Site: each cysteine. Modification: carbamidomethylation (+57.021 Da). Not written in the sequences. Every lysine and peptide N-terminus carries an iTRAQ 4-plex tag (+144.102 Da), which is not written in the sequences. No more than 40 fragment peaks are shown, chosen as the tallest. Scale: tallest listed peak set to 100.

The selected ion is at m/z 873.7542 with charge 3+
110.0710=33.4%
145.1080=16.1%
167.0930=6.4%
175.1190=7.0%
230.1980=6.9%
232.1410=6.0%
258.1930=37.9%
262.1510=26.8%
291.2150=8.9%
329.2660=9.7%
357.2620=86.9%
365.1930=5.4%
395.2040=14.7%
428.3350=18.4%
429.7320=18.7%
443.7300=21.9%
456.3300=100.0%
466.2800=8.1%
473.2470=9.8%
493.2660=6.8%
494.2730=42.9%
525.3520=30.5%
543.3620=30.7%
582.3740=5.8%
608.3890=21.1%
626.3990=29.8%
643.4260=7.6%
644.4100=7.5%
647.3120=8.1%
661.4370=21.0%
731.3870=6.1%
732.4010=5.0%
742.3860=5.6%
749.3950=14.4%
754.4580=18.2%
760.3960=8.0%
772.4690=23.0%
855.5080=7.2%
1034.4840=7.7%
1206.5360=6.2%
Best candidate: SYVPTGHVWLEGDNLQNSTDSR (0.90)
Mods: only the fixed ones
Formula: C110[13C]3H171N32[15N]O39
Calculated monoisotopic mass: 2618.2483 Da
Cleavages seen: 10 of 21
From protein: Mitochondrial inner membrane protease subunit 1 (Immp1l, Q9CQU8)
Taxon: Mus musculus
Stretches of unproven order: P4-G6, W9-E11, G12-D13, N14-D20
Annotation:
* 175.1190 = y_1
* 262.1510 = y_2
* 1034.4840 = y_9
* 1206.5360 = y_11
* 232.1410 = b_1
* 395.2040 = b_2
* 494.2730 = b_3
* 749.3950 = b_6
* 443.7300 = b_7++
* 493.2660 = b_8++
* 731.3870 = b_6-H2O
* 466.2800 = a_3
* 110.0710 = imm. H
* 145.1080 = whole tag

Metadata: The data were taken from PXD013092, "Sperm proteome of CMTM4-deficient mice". Sample origin: Mus musculus. Sample conditions: material: sperm; itraq mix: Cmtm4 knockout and wild type. The digestion used trypsin. These spectra were measured on Q Exactive.